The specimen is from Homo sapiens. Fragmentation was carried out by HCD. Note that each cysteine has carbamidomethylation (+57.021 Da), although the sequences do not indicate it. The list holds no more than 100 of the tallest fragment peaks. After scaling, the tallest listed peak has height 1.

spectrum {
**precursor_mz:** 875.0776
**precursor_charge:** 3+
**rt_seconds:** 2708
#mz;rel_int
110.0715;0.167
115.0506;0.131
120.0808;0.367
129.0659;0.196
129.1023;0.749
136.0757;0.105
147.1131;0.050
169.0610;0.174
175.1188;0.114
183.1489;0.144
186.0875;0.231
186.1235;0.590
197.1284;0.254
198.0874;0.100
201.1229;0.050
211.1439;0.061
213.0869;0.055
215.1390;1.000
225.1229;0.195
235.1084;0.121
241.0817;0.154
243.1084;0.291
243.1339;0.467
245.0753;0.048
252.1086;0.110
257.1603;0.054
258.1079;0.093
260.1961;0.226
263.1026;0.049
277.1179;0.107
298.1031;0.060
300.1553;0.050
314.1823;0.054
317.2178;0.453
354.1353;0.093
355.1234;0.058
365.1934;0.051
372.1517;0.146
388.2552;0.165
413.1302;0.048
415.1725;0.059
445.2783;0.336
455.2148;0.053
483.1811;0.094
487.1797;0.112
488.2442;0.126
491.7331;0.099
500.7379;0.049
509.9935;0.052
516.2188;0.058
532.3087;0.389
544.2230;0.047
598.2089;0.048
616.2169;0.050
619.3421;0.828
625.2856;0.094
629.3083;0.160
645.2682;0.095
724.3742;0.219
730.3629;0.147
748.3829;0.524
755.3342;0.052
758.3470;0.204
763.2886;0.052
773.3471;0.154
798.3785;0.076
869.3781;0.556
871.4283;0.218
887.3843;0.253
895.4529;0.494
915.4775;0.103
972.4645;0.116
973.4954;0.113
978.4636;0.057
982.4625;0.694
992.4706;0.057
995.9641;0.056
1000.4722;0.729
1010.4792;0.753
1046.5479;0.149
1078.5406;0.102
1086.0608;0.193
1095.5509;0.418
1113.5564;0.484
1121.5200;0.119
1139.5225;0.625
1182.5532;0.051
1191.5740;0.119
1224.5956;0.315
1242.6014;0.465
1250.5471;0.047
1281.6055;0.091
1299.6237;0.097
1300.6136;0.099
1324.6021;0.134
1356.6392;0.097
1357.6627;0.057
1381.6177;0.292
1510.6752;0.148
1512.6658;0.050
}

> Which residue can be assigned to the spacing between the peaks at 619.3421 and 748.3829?
Gap: 129.0408 | Match: glutamate (E) | Residue mass: 129.0426

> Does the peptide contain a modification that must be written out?
No, there is none to report.

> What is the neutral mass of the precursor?
The calculation (m/z − 1.00728) × 3 returns 2622.211 Da.

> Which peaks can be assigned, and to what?
| m/z | ion |
|---|---|
| 110.0715 | imm H |
| 115.0506 | internal GG |
| 120.0808 | imm F |
| 129.0659 | internal GA |
| 136.0757 | imm Y |
| 186.0875 | internal GQ |
| 186.1235 | internal GK |
| 215.1390 | a2 |
| 225.1229 | b2-H2O |
| 235.1084 | internal DF-CO |
| 243.1084 | internal GGQ |
| 243.1339 | b2 |
| 245.0753 | internal ED |
| 252.1086 | internal HN |
| 257.1603 | internal AGK |
| 258.1079 | internal QE |
| 260.1961 | y2 |
| 263.1026 | internal DF |
| 277.1179 | internal FE |
| 300.1553 | internal LEG |
| 314.1823 | internal GAGK |
| 317.2178 | y3 |
| 365.1934 | internal HNL |
| 372.1517 | internal EGGQ |
| 388.2552 | y4 |
| 415.1725 | internal YHN |
| 445.2783 | y5 |
| 455.2148 | b4-H2O |
| 491.7331 | b8-H2O++ |
| 500.7379 | b8++ |
| 516.2188 | internal TYHN |
| 532.3087 | y6 |
| 619.3421 | y7 |
| 625.2856 | y12-H2O++ |
| 748.3829 | y8 |
| 755.3342 | b6-H2O |
| 773.3471 | b6 |
| 869.3781 | b7-H2O |
| 887.3843 | b7 |
| 895.4529 | y9 |
| 982.4625 | b8-H2O |
| 992.4706 | y10-H2O |
| 1000.4722 | b8 |
| 1010.4792 | y10 |
| 1095.5509 | b9-H2O |
| 1113.5564 | b9 |
| 1121.5200 | y11-H2O |
| 1139.5225 | y11 |
| 1224.5956 | b10-H2O |
| 1242.6014 | b10 |
| 1250.5471 | y12-NH3 |
| 1281.6055 | b11-H2O |
| 1299.6237 | b11 |
| 1324.6021 | y13 |
| 1356.6392 | b12 |
| 1381.6177 | y14 |
| 1510.6752 | y15 |

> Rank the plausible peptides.
EIETYHNLLEGGQEDFESSGAGKI 0.99

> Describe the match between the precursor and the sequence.
From the calculated m/z, 875.0768, an error of +0.9 ppm follows.

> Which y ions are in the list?
y2, y3, y4, y5, y6, y7, y8, y9, y10, y11, y13, y14 and y15.